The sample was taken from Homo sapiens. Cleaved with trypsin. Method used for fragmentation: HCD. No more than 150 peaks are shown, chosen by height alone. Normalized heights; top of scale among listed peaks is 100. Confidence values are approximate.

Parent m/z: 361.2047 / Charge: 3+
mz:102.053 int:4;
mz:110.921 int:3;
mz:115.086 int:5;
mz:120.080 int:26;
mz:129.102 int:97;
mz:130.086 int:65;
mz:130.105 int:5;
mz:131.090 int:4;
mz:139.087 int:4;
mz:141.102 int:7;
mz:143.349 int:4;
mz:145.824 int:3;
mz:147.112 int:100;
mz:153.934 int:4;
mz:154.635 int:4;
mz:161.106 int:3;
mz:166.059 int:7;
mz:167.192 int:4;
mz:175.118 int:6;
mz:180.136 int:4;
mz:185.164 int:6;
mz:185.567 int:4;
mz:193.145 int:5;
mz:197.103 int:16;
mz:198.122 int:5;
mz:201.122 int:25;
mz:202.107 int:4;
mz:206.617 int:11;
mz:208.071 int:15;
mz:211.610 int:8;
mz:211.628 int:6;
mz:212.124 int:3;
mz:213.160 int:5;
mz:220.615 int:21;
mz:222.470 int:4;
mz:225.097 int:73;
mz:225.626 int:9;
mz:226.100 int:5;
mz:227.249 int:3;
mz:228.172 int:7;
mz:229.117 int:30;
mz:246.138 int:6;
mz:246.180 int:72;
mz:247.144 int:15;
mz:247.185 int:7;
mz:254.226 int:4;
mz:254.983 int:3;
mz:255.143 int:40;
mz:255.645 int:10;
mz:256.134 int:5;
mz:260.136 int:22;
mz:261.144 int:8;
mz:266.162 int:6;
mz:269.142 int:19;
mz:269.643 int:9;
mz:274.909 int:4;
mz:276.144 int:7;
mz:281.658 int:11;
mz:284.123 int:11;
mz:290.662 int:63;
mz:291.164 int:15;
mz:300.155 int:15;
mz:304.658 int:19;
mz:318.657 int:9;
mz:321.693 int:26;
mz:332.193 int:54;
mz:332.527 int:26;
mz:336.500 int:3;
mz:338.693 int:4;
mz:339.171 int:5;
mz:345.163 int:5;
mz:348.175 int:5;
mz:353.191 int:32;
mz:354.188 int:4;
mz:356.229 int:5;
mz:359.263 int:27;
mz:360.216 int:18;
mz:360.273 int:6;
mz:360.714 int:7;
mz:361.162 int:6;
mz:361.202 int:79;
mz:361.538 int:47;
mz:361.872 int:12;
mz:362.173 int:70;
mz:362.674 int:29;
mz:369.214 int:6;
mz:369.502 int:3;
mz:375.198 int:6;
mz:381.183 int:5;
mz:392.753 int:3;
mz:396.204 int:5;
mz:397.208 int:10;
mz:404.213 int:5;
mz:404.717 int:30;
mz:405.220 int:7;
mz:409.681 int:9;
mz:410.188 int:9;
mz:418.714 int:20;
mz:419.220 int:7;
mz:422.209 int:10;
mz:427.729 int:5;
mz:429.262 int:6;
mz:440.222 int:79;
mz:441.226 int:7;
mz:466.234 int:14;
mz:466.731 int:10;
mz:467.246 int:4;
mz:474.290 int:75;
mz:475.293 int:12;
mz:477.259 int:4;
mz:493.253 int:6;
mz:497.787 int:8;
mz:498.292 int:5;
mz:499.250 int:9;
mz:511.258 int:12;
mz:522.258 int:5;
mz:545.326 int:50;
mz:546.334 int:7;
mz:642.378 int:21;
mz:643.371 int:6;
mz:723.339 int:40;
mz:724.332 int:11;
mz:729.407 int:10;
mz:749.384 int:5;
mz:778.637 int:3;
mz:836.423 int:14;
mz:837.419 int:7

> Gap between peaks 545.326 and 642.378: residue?
Observed difference: 97.052. Matching residue: proline (P). Residue mass: 97.053.

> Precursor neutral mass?
That works out to 1080.592 Da: (m/z − 1.00728) × 3.

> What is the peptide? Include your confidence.
SHKSPADIVK [0.99]

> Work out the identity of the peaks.
m/z 147.112: y1
m/z 129.102: y1-H2O
m/z 361.202: precursor+++
m/z 440.222: b4
m/z 474.290: y4
m/z 225.097: b2
m/z 246.180: y2
m/z 130.086: y1-NH3
m/z 332.193: y9+++
m/z 545.326: y5
m/z 361.538: precursor+++ isotope
m/z 723.339: b7
m/z 353.191: b3
m/z 229.117: int. DI
m/z 359.263: y3
m/z 332.527: y9+++ isotope
m/z 321.693: y6++
m/z 201.122: int. DI-CO
m/z 260.136: b5-H2O++
m/z 220.615: b4++
m/z 642.378: y6
m/z 418.714: b8++
m/z 269.142: b5++
m/z 304.658: b6++
m/z 197.103: a2
m/z 300.155: int. ADI
m/z 836.423: b8
m/z 361.872: precursor+++ 2nd isotope
m/z 475.293: y4 isotope
m/z 284.123: int. PAD
m/z 729.407: y7
m/z 422.209: b4-H2O
m/z 397.208: int. PADI
m/z 269.643: b5++ isotope
m/z 211.610: b4-H2O++
m/z 497.787: y9++
m/z 419.220: b8++ isotope
m/z 546.334: y5 isotope
m/z 247.185: y2 isotope
m/z 228.172: y2-H2O
m/z 441.226: b4 isotope
m/z 185.164: int. IV-CO
m/z 266.162: int. HK
m/z 498.292: y9++ isotope
m/z 130.105: y1-H2O isotope
m/z 213.160: int. IV
m/z 226.100: b2 isotope
m/z 131.090: y1-NH3 isotope
m/z 180.136: y3++